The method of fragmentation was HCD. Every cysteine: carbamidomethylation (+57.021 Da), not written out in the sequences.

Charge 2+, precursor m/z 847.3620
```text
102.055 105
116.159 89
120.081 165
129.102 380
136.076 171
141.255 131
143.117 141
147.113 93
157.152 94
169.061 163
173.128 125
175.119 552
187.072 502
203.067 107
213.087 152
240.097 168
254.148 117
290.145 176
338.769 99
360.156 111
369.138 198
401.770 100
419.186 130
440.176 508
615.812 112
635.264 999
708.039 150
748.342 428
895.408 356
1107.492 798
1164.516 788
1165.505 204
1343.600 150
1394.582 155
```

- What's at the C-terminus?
  It is arginine (R).

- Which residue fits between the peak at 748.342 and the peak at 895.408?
  They sit 147.066 apart, and that matches phenylalanine (F) (residue mass 147.068).

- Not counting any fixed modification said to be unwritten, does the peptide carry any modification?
  No reportable modification.

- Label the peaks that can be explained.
  635.264 → y5
1107.492 → y9
1164.516 → y10
175.119 → y1
187.072 → b2
748.342 → y6
895.408 → y7
290.145 → y2
120.081 → F immonium
169.061 → b2-H2O
1394.582 → y12
213.087 → internal PD
419.186 → y3
360.156 → internal PDF
102.055 → a1

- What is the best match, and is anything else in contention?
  {"EGLDDGPDFLSEEDR": 0.99}

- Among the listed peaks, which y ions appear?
  y1, y2, y3, y5, y6, y7, y9, y10 and y12.

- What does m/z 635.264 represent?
  The ion y5 gives the peak at m/z 635.264; it corresponds to the last 5 residues (SEEDR), charge 1+.

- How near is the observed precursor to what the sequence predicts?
  Compared with the calculated m/z (847.3630), the error amounts to -1.2 ppm.

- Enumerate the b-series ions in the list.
  b2.